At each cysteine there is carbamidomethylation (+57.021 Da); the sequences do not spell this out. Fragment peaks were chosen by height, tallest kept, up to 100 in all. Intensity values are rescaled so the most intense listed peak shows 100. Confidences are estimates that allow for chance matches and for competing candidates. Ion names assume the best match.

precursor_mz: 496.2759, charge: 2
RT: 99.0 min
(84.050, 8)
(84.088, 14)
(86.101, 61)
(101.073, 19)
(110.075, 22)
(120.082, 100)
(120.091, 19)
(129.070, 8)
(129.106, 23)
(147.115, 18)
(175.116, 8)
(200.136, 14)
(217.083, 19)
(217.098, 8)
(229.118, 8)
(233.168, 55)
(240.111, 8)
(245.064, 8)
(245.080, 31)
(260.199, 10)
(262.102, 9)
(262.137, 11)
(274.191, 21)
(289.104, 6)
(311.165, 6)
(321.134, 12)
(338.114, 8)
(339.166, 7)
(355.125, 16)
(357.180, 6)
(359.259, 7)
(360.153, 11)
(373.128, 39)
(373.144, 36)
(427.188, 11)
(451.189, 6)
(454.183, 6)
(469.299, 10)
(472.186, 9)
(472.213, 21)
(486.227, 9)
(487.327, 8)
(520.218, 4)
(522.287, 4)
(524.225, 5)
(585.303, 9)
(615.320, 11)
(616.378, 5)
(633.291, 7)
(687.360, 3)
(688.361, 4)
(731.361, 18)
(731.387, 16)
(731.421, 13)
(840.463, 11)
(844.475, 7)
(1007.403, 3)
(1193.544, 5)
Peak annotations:
| m/z | ion |
|---|---|
| 147.12 | y1 +K |
| 260.20 | y2 +I |
| 359.26 | y3 +V |
| 487.33 | y4 +Q |
| 616.38 | y5 +E |
| 731.39 | y6 +D |
| 844.48 | y7 +I |
| 633.29 | b5 |
| 233.17 | a2 |
| 339.17 | int EQV-H2O |
| 357.18 | int EQV |
| 120.08 | immonium F |
Candidate: FIDEQVIK
Probability correct: 99%
Mods: none | Formula: C46H74N10O14 | Calculated monoisotopic mass: 990.5386 Da | Share of listed intensity explained: 28% | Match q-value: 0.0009 | Source protein: DNA polymerase III subunit alpha (dnaE, P56157) | Protein positions: 195-202 | Stretches of unproven order: none

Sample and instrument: Protease used: trypsin.